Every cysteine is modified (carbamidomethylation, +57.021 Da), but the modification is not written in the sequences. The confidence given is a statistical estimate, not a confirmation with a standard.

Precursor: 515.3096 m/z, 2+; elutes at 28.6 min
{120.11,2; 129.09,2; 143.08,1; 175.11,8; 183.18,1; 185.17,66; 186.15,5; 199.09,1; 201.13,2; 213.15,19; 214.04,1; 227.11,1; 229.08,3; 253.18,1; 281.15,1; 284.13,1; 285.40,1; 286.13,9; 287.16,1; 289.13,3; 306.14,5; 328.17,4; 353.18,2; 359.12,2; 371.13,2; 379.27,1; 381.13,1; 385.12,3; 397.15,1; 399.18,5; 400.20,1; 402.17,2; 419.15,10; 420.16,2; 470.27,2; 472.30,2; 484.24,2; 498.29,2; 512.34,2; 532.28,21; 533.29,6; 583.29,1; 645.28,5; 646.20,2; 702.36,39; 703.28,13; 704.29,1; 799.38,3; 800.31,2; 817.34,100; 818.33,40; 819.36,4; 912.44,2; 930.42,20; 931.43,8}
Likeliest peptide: VLDGLLIMR (confidence 99%)
Mods: none | Elemental formula: C46H84N12O12S | Theoretical neutral mass: 1028.6052 Da | Share of listed intensity explained: 85% | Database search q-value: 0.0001 | Organism: Drosophila melanogaster | Neutral mass: 1028.605 Da | Residues whose order the peaks leave open: none
Annotated peaks: y1+ 175.11, a2+ 185.17, b2+ 213.15, y2-NH3+ 289.13, y2+ 306.14, b3+ 328.17, b4+ 385.12, y3-NH3+ 402.17, y3+ 419.15, y3+ 13C 420.16, a5+ 470.27, y4+ 532.28, y4+ 13C 533.29, y5+ 645.28, y5+ 13C 646.20, y6+ 702.36, y6+ 13C 703.28, y7-H2O+ 799.38, y7+ 817.34, y7+ 13C 818.33, y8-H2O+ 912.44, y8+ 930.42, y8+ 13C 931.43

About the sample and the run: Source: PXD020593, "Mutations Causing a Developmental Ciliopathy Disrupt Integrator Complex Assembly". The study covers Drosophila melanogaster and Homo sapiens. Recorded for this sample: strain: S2. The protease used was trypsin. MS used: Orbitrap Fusion. Fragment tolerance: 0.5 m/z.